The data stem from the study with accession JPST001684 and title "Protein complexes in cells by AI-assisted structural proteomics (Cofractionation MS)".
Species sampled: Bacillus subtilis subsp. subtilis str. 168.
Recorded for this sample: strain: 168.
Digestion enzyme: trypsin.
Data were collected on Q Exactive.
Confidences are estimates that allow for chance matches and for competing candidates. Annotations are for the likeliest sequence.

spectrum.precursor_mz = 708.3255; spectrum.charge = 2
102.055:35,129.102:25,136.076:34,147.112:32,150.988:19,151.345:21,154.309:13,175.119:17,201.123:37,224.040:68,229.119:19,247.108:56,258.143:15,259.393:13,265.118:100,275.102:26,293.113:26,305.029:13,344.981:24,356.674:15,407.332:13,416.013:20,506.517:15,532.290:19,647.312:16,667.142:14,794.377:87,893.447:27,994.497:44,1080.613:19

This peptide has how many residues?
Its length is 11 residues.

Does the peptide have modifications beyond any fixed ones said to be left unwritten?
Modifications to report: none.

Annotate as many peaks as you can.
a2 (265.118), y6 (794.377), y8 (994.497), internal TV (201.123), a1 (102.055), Imm-Y (136.076), y7 (893.447), b2-H2O (275.102), b2 (293.113), y4 (532.290), y1 (175.119), y5 (647.312)

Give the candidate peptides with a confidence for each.
- EYETVFDDNKR (0.99)

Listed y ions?
y1, y4, y5, y6, y7 and y8.

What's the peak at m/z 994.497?
mz=994.497; ion=y8; description=the last 8 residues (TVFDDNKR), charge 1+

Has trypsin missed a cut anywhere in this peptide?
n = 1; after K10.

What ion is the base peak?
The signal at m/z 265.118 corresponds to a2, namely the first 2 residues (EY), charge 1+, minus CO.